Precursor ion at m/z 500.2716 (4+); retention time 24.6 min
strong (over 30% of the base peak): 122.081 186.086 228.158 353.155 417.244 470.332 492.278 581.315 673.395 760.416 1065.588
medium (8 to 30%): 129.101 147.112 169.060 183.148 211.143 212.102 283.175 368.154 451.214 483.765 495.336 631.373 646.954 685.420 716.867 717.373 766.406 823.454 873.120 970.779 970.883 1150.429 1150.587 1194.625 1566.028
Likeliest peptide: ANAPIVTHEIEDTHPLLK (firm, 99%)
PTMs: none
Elemental formula: C89H144N24O28
Calculated mass: 1997.0582 Da
Precursor mass error: -0.4 ppm
Bond coverage: 9 of 17
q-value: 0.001
Neutral mass: 1997.057 Da
Interpreted peaks:
- 470.332: y4
- 186.086: b2
- 581.315: y15³⁺
- 1065.588: y9
- 823.454: y7
- 766.406: y13²⁺
- 717.373: y12²⁺ M+1
- 1194.625: y10
- 129.101: y1-H2O
- 716.867: y12²⁺
- 368.154: internal-THE
- 169.060: b2-NH3
- 147.112: y1

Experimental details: The sample analysed here came from Spironucleus salmonicida. Sample conditions: extract: native anti-HA co-immunoprecipitation eluate. Protease: trypsin. The mass spectrometer used for acquisition was Orbitrap Fusion Lumos.